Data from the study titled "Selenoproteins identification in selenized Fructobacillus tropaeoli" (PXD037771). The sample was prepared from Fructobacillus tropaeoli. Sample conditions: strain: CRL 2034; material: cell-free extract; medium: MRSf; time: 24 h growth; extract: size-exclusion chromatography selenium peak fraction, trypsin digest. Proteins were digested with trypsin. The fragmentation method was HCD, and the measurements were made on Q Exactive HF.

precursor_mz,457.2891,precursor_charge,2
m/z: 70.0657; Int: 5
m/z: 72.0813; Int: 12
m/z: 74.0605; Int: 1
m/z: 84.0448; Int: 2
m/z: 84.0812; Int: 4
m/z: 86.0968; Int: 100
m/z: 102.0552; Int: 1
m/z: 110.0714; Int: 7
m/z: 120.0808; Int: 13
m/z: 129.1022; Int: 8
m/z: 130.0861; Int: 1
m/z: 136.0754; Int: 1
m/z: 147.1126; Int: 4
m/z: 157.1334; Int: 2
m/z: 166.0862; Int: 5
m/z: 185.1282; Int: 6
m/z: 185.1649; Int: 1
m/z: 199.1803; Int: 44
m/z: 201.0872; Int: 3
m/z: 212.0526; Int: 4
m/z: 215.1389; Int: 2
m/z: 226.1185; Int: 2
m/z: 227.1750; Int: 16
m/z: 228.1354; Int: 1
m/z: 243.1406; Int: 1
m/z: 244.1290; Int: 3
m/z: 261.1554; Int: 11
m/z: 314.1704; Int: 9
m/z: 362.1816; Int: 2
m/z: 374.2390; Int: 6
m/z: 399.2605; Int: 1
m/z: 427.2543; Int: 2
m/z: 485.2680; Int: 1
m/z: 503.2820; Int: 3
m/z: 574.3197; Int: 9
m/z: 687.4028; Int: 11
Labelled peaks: y1 +K at 147.1126; y2 +N at 261.1554; y3 +L at 374.2390; y4 +E at 503.2820; y5 +A at 574.3197; y6 +L at 687.4028; b2 +LL at 227.1750; y1-H2O at 129.1022; y1-NH3 at 130.0861; y2-NH3 at 244.1290; y4-H2O at 485.2680; y4-H2O++ at 243.1406; a2 at 199.1803; internal-LA-CO at 157.1334; internal-LA at 185.1282; internal-AE at 201.0872; internal-LN at 228.1354; internal-LAE at 314.1704; internal-LLAE at 427.2543; imm(E-H2O) at 84.0448; imm(K-NH3) at 84.0812; imm(L/I) at 86.0968; imm(E) at 102.0552
Best match: LLLAELNK, 99%
Modified residues: none
Formula: C42H76N10O12
Theoretical neutral mass: 912.5644 Da
Precursor error: -0.8 ppm
Intensity explained: 81%
Bond coverage: 6 of 7
Source protein: Aspartyl/glutamyl-tRNA(Asn/Gln) amidotransferase subunit B (gatB, A0ABN9YS00)
Position in protein: 475-482
Organism: Fructobacillus tropaeoli
Stretches of unproven order: none